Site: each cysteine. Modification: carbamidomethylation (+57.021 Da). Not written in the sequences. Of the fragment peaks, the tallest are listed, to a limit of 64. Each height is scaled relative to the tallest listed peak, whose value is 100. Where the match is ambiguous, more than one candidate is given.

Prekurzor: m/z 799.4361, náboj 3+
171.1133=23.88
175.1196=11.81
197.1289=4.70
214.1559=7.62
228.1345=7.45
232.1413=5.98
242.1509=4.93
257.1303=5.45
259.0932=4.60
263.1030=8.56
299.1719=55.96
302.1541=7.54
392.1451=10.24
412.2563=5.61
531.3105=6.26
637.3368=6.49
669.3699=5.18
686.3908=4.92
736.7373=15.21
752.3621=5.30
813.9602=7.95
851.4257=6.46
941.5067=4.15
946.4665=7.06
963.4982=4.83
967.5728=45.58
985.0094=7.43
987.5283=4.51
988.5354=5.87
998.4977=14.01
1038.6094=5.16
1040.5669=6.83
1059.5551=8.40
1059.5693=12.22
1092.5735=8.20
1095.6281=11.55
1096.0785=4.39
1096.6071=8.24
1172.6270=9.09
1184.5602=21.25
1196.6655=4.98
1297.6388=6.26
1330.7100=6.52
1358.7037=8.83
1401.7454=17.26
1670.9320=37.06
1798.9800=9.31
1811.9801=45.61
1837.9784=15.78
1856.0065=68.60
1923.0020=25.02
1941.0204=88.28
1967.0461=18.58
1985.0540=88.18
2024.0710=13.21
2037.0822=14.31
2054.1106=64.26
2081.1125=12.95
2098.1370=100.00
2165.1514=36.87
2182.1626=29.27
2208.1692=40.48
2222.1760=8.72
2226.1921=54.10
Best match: no peptide assigned
Precursor neutral mass: 2395.286 Da

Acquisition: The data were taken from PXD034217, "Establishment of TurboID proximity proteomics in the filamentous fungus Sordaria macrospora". The sample was obtained from Sordaria macrospora. Recorded for this sample: material: mycelium; medium: Sordaria Westergaard's medium with 50 nM biotin and 40 mg/L arginine; time: 4 days growth; treatment: biotin boost 10 µM, 30 min; extract: biotin affinity purification (Strep-Tactin). Peptides were generated by digestion with trypsin. Acquisition was done on Q Exactive HF. Where isotope peaks gave a fragment's charge, it was converted to its singly charged m/z.